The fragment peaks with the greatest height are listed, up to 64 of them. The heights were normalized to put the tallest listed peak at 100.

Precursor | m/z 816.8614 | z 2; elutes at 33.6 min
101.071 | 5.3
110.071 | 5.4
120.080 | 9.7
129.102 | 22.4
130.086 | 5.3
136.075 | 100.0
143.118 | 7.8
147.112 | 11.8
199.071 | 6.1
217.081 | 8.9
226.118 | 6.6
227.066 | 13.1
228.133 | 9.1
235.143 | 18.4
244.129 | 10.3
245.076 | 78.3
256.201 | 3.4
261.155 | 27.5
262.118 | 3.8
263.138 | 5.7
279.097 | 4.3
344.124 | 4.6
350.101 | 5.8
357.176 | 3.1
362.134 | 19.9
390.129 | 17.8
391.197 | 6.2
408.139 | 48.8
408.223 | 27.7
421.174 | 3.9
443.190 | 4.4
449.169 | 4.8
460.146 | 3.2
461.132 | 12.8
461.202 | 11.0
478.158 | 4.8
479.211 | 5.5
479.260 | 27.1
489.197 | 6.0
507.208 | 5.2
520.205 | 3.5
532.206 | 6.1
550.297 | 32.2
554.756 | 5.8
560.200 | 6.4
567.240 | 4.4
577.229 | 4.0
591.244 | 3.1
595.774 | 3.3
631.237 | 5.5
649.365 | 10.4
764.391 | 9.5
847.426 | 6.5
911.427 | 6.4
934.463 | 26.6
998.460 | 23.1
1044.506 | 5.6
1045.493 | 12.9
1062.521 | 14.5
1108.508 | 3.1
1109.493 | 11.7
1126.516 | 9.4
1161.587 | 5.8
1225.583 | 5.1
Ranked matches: {"EDYVQSM[Oxidation]DVAAFNK": 0.99}
Explained intensity: 82%
Organism: Homo sapiens
Order not shown by the fragments: E1-D2
Explained peaks:
101.071 | 5.3 imm. Q
110.071 | 5.4 ?
120.080 | 9.7 imm. F
129.102 | 22.4 y1-H2O
130.086 | 5.3 y1-NH3
136.075 | 100.0 imm. Y
143.118 | 7.8 ?
147.112 | 11.8 y1
199.071 | 6.1 ?
217.081 | 8.9 a2
226.118 | 6.6 ?
227.066 | 13.1 b2-H2O
228.133 | 9.1 int. VQ
235.143 | 18.4 int. YV-CO
244.129 | 10.3 y2-NH3
245.076 | 78.3 b2
256.201 | 3.4 ?
261.155 | 27.5 y2
262.118 | 3.8 int. FN
263.138 | 5.7 int. YV
279.097 | 4.3 int. DY
344.124 | 4.6 ?
350.101 | 5.8 int. SM[Oxidation]D
357.176 | 3.1 int. DVAA
362.134 | 19.9 ?
390.129 | 17.8 b3-H2O
391.197 | 6.2 y3-NH3
408.139 | 48.8 b3
408.223 | 27.7 y3
421.174 | 3.9 ?
443.190 | 4.4 ?
449.169 | 4.8 int. SM[Oxidation]DV
460.146 | 3.2 ?
461.132 | 12.8 ?
461.202 | 11.0 ?
478.158 | 4.8 int. QSM[Oxidation]D
479.211 | 5.5 a4
479.260 | 27.1 y4
489.197 | 6.0 b4-H2O
507.208 | 5.2 b4
520.205 | 3.5 ?
532.206 | 6.1 ?
550.297 | 32.2 y5
554.756 | 5.8 y10-H2O++
560.200 | 6.4 ?
567.240 | 4.4 ?
577.229 | 4.0 ?
591.244 | 3.1 ?
595.774 | 3.3 ?
631.237 | 5.5 ?
649.365 | 10.4 y6
764.391 | 9.5 y7
847.426 | 6.5 y8-CH4SO
911.427 | 6.4 y8
934.463 | 26.6 y9-CH4SO
998.460 | 23.1 y9
1044.506 | 5.6 ?
1045.493 | 12.9 ?
1062.521 | 14.5 y10-CH4SO
1108.508 | 3.1 y10-H2O
1109.493 | 11.7 y10-NH3
1126.516 | 9.4 y10
1161.587 | 5.8 y11-CH4SO
1225.583 | 5.1 y11

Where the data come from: Sample species: Homo sapiens. Sample conditions: clinical group: histologically normal; time: adult; material: liver; extract: basic reversed-phase peptide fractionation; method: basic reversed-phase fractionation, LTQ Orbitrap Velos; fraction: 16. Precursors were fragmented using HCD.